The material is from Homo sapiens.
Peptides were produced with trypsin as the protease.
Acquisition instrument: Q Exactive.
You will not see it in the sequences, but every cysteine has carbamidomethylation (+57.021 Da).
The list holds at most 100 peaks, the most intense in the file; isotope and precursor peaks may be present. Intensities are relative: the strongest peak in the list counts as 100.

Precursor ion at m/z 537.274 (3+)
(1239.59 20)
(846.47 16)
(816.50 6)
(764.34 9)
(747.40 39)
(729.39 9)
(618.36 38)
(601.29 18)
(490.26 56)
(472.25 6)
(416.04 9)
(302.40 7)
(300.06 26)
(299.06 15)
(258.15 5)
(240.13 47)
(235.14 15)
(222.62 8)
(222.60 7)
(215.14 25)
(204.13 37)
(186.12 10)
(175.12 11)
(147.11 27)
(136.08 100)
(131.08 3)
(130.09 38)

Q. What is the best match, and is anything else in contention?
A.
1. KQ[Deamidated]IN[Deamidated]DYVEKGTQGK [95%]

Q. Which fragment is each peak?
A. y1 = 147.11, y2 = 204.13, y5 = 490.26, y6 = 618.36, y7 = 747.40, y8 = 846.47, y11 = 1239.59, b2 = 258.15, b5 = 601.29, b6 = 764.34, y1-NH3 = 130.09, y2-H2O = 186.12, y5-H2O = 472.25, y7-H2O = 729.39, b2-H2O = 240.13, Y immonium = 136.08

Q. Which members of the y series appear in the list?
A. y1, y2, y5, y6, y7, y8 and y11.